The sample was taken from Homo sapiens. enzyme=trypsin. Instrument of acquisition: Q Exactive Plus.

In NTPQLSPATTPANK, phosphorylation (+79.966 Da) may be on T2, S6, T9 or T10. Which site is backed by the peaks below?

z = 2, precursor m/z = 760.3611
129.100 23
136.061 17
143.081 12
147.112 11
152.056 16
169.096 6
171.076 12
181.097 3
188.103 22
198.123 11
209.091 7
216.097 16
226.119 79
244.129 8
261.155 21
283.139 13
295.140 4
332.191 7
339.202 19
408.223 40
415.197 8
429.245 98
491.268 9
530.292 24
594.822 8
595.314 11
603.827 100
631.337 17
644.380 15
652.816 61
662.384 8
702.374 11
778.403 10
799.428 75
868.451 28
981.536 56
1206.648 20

The modification sits at S6, so the peptide is NTPQLS(+79.97)PATTPANK. S6, not T9, is consistent with y6 at 631.337, y7 at 702.374 and y8 at 799.428. The evidence from b2 at 216.097 and y12^2 at 652.816 fits S6 and not T2. Fits S6, not T10: y5 at 530.292, y6 at 631.337 and y8 at 799.428.

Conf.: secure, 99%
Peak labels: 129.100 y1-H2O, 147.112 y1, 169.096 int. PA, 188.103 a2, 198.123 int. PQ-CO, 216.097 b2, 226.119 int. PQ, 244.129 y2-NH3, 261.155 y2, 283.139 int. PAN, 295.140 b3-H2O, 332.191 y3, 339.202 int. PQL, 429.245 y4, 491.268 y10-H3PO4^2, 530.292 y5, 603.827 y12-H3PO4^2, 631.337 y6, 652.816 y12^2, 702.374 y7, 799.428 y8, 868.451 y9-H3PO4, 981.536 y10-H3PO4, 1206.648 y12-H3PO4